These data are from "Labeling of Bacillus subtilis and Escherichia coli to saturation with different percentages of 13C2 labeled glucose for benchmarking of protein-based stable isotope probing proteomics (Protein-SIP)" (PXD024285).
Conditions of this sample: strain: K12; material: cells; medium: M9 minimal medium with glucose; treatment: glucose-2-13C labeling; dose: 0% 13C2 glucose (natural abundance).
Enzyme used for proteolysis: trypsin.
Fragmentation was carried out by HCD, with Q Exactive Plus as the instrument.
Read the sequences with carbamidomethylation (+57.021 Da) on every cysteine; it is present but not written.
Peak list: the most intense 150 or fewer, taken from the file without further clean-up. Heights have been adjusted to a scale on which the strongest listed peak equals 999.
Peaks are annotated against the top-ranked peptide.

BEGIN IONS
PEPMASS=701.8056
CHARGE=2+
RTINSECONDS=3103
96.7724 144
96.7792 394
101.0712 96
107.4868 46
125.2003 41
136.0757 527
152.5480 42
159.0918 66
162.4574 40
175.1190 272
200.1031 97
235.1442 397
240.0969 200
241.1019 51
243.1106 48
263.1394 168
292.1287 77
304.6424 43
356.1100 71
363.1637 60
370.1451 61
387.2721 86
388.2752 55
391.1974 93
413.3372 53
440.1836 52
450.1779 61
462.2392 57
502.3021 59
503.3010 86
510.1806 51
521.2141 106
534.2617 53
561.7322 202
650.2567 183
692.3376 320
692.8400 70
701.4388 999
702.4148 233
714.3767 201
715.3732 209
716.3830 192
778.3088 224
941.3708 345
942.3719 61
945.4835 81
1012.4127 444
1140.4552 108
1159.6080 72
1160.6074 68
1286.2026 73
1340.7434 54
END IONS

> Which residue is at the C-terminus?
The residue is arginine (R).

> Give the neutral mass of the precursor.
Subtract 1.00728 from the m/z and multiply the result by 2: 1401.597 Da.

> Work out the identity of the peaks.
101.0712 -> Q immonium | 136.0757 -> Y immonium | 175.1190 -> y1 | 200.1031 -> int QA | 235.1442 -> a2 | 263.1394 -> b2 | 292.1287 -> int YQ | 363.1637 -> int YQA | 391.1974 -> b3 | 450.1779 -> y3 | 462.2392 -> b4 | 521.2141 -> y4 | 561.7322 -> y9-H2O(2+) | 650.2567 -> y5 | 778.3088 -> y6 | 941.3708 -> y7 | 942.3719 -> y7 M+1 | 1012.4127 -> y8 | 1140.4552 -> y9

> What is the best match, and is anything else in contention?
VYQAYQEACDR (0.99)

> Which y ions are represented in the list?
y1, y3, y4, y5, y6, y7, y8 and y9.